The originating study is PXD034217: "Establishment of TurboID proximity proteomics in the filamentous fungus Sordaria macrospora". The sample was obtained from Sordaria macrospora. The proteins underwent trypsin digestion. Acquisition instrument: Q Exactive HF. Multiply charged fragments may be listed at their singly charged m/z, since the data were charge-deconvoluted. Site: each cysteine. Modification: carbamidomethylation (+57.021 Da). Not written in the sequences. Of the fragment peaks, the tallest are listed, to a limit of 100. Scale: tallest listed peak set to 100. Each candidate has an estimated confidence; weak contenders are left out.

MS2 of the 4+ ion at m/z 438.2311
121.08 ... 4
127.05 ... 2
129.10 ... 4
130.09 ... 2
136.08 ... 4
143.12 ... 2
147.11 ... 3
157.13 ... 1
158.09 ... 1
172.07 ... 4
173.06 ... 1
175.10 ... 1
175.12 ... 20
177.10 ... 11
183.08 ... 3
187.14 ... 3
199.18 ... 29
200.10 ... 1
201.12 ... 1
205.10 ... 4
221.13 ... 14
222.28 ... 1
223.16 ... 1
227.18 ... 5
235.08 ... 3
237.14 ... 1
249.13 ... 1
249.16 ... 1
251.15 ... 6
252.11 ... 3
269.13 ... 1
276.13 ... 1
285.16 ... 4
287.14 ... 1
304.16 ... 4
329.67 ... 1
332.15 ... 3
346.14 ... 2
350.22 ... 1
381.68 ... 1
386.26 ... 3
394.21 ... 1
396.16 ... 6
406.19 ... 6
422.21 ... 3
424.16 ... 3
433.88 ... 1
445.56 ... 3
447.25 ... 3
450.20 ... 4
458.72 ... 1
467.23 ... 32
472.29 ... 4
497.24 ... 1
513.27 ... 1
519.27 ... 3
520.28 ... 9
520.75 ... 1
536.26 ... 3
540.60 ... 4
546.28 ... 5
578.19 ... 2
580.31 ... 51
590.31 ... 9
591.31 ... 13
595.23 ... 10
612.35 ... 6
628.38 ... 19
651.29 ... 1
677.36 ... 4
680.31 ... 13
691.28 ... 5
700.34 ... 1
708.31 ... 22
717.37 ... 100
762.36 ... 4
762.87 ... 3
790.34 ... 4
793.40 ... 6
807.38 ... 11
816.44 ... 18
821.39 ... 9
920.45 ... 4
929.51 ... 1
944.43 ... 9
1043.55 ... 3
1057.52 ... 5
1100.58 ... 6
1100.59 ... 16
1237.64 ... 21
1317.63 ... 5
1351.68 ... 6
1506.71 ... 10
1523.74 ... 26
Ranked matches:
#1 LLGDNHGNIVHLYER - 0.99
Mods: none | Formula: C77H120N24O23 | Monoisotopic mass: 1748.8958 Da | Error: -0.3 ppm | Explained intensity: 58% | Backbone bonds with an ion: 13 of 14 | Protein match: Pyruvate carboxylase (SMACR_05967, A0A8S8ZUM7) | Species: Sordaria macrospora | Neutral mass: 1748.895 Da
Annotation:
717.37  y5
580.31  y4
467.23  y3
199.18  a2
1523.74  y13
1237.64  y10
175.12  y1
816.44  y6
1506.71  y13-NH3
821.39  b8
1351.68  y11
251.15  HL internal
1100.58  y9
546.28  y14³⁺
227.18  b2
285.16  GNI internal
762.36  y13²⁺
172.07  GN internal
136.08  Imm-Y
450.20  y3-NH3
304.16  y2
424.16  GDNH internal
252.11  NH internal
1043.55  y8
422.21  HGNI internal
223.16  HL-CO internal
700.34  y5-NH3
513.27  b5
173.06  GD internal
237.14  VH internal
350.22  IVH internal
929.51  y7
287.14  y2-NH3
158.09  y1-NH3